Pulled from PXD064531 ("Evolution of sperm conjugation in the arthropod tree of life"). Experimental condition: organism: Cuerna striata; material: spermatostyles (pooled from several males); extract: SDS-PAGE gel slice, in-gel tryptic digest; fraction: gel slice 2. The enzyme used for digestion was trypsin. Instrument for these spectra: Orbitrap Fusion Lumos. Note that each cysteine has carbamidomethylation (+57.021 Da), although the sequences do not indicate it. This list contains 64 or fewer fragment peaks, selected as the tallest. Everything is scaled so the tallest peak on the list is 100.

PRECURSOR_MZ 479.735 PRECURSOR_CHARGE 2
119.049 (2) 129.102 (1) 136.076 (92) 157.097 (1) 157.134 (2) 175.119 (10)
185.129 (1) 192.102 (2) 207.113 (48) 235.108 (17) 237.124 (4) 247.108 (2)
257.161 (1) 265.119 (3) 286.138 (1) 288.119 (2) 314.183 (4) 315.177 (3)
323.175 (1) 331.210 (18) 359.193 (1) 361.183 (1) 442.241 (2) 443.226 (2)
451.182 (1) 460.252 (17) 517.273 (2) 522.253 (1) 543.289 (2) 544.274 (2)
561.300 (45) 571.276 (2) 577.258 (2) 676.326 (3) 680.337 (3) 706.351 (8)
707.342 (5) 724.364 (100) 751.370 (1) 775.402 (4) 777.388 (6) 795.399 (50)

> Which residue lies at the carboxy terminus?
Arginine, written R.

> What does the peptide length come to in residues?
A total of 8 residues.

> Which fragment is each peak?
{"129.102": "int. GV-CO", "136.076": "imm Y", "157.097": "int. GV", "175.119": "y1+", "207.113": "a2+", "235.108": "b2+", "237.124": "int. YT-CO", "247.108": "int. YT-H2O", "257.161": "y2-NH3+", "265.119": "int. YT", "286.138": "int. EGV", "288.119": "int. TEG", "314.183": "y3-NH3+", "331.210": "y3+", "442.241": "y4-H2O+", "443.226": "y4-NH3+", "451.182": "int. YTEG", "460.252": "y4+", "543.289": "y5-H2O+", "544.274": "y5-NH3+", "561.300": "y5+", "706.351": "y6-H2O+", "707.342": "y6-NH3+", "724.364": "y6+", "777.388": "y7-H2O+", "795.399": "y7+"}

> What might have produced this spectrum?
1. YAYTEGVR, probability 0.99

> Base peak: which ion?
m/z 724.364 is y6+: the last 6 residues (YTEGVR), charge 1+.

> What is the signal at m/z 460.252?
Ion y4+ is the peak at m/z 460.252: the last 4 residues (EGVR), charge 1+.

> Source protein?
EF-hand domain-containing protein (g.40044, A0A1B6FWI5, Cuerna arida), residues 310 to 317; it is shared, with other genes numbering 2.

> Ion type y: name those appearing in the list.
y1, y3, y4, y5, y6 and y7.